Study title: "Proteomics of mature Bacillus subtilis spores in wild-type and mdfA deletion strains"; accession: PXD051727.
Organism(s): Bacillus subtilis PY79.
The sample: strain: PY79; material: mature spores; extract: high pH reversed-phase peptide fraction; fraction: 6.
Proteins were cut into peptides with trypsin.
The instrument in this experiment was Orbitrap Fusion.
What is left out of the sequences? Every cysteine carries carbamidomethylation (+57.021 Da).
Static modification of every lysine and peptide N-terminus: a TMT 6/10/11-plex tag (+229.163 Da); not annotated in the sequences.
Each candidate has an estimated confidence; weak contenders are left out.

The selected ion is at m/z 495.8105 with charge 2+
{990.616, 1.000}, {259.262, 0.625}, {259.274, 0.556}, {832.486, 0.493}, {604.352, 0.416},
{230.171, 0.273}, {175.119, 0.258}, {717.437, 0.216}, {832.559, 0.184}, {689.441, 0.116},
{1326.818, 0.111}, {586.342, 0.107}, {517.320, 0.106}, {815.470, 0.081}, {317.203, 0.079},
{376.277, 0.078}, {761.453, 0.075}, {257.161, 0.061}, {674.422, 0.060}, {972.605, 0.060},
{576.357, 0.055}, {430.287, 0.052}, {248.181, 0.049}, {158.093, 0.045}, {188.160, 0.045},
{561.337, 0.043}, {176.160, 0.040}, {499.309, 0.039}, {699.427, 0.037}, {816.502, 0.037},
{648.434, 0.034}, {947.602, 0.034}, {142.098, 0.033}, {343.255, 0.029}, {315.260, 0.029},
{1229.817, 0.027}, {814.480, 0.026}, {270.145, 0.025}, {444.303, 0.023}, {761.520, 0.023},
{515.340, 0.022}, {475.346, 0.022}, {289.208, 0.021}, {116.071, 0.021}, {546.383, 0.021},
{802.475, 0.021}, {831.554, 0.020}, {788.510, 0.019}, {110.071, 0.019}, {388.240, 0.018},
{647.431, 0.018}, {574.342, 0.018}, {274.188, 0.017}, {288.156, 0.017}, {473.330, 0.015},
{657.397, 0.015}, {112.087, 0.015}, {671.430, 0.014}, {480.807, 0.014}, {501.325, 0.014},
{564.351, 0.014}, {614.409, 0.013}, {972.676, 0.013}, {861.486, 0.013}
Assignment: SLSSIVR (prob. 99%)
Calculated monoisotopic mass: 989.6072 Da
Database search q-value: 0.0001
From protein: Stage IV sporulation protein A (spoIVA, P35149)
Observed mass: 989.606 Da
Fragment assignments:
immonium R-NH3 112.087
y1-NH3 158.093
y1 175.119
cleaved tag 230.171
y2-NH3 257.161
int. LSS-H2O 270.145
y2 274.188
int. LSS 288.156
a1 289.208
b1 317.203
b2 430.287
b3-H2O 499.309
b3 517.320
y5 561.337
a4 576.357
b4-H2O 586.342
b4 604.352
y6-NH3 657.397
y6 674.422
a5 689.441
b5-H2O 699.427
b5 717.437
a6 788.510
b6 816.502
precursor 990.616